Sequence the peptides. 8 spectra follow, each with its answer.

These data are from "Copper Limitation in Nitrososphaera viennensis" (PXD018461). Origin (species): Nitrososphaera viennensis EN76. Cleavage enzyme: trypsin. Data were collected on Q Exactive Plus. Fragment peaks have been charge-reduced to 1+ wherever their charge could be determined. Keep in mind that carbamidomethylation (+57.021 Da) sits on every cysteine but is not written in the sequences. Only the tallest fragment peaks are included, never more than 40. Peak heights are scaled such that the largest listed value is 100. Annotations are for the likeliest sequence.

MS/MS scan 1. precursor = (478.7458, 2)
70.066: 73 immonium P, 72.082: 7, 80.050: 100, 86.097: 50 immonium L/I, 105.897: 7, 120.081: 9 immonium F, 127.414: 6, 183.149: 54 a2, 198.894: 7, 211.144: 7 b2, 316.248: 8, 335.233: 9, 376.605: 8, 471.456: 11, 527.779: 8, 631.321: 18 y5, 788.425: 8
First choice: PIDPDFPR (0.90)
Monoisotopic mass: 955.4763 Da

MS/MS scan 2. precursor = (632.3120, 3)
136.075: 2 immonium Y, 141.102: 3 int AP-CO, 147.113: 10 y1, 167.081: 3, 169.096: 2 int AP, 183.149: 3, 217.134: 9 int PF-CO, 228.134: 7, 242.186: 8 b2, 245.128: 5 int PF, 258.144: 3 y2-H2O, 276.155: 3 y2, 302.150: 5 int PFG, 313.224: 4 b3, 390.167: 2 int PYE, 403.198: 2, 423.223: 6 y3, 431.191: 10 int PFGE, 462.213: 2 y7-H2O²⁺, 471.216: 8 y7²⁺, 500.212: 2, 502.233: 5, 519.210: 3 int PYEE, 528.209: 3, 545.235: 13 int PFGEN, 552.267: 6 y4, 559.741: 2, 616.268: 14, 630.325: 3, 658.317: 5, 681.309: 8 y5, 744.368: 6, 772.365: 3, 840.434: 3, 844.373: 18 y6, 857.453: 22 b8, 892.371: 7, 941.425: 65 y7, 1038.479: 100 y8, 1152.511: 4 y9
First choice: IKAPFGENPPYEEFEK (0.99)
Monoisotopic mass: 1893.9149 Da

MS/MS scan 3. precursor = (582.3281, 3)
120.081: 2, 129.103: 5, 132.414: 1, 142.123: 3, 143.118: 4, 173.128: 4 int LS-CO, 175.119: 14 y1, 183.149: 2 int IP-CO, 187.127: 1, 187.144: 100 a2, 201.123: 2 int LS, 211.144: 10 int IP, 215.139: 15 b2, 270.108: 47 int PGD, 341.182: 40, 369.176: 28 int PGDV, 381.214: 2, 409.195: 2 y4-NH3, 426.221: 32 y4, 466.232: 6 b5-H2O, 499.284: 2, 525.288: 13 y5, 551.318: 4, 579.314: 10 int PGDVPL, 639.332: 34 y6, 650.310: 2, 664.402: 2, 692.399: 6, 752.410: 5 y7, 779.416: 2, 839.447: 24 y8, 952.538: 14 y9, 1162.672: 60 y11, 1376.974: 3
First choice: TIPGDVPLLSINVGGHR (0.99)
Monoisotopic mass: 1743.9632 Da

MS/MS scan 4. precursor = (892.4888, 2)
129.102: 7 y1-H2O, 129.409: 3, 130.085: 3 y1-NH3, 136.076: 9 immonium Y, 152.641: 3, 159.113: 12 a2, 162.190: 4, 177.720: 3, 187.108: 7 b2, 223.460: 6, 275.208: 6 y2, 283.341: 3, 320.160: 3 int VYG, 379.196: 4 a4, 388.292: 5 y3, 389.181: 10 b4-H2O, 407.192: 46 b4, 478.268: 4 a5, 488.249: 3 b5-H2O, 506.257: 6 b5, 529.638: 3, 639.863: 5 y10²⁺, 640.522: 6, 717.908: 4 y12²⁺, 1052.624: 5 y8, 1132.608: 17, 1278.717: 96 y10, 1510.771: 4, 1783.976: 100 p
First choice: SVYGVPELHREEIKK (0.99)
Monoisotopic mass: 1782.9628 Da

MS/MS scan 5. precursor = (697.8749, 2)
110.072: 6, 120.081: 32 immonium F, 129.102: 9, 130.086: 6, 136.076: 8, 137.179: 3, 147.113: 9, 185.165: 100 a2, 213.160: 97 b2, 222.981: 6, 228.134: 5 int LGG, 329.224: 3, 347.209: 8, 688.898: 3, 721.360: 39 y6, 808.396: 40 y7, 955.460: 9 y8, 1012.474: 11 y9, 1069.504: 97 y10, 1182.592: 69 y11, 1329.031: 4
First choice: IVLGGFSPNTFSR (0.99)
Monoisotopic mass: 1393.7354 Da

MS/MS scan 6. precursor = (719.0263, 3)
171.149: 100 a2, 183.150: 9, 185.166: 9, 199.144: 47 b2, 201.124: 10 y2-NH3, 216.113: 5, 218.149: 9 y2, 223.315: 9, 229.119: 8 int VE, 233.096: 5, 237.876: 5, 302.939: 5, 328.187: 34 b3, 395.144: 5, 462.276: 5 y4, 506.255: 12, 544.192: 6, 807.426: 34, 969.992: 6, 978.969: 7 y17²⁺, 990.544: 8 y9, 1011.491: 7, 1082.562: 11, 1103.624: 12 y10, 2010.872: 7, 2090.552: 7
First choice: VVEMDIDSYLEKVGDMLAK (0.90)
Monoisotopic mass: 2154.0588 Da

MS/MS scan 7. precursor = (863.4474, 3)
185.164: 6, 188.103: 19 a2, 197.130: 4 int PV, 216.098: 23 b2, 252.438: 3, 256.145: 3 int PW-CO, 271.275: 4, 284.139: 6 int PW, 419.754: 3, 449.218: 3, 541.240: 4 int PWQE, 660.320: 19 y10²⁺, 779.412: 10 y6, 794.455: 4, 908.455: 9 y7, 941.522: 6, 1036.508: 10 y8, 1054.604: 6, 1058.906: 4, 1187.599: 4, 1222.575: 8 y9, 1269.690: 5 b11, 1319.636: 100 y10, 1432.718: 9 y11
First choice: NTPVKNQNLFLPWQEFEEKAR (0.90)
Monoisotopic mass: 2587.3183 Da

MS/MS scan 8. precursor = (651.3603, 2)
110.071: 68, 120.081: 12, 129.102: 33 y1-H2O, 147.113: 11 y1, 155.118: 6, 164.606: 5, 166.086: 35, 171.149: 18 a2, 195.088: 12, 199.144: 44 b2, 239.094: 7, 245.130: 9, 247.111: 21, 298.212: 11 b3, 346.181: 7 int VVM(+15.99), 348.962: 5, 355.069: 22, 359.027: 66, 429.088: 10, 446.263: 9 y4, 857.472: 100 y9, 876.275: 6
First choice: VVVM(+15.99)PSGAVGEIK (0.90)
Monoisotopic mass: 1300.7061 Da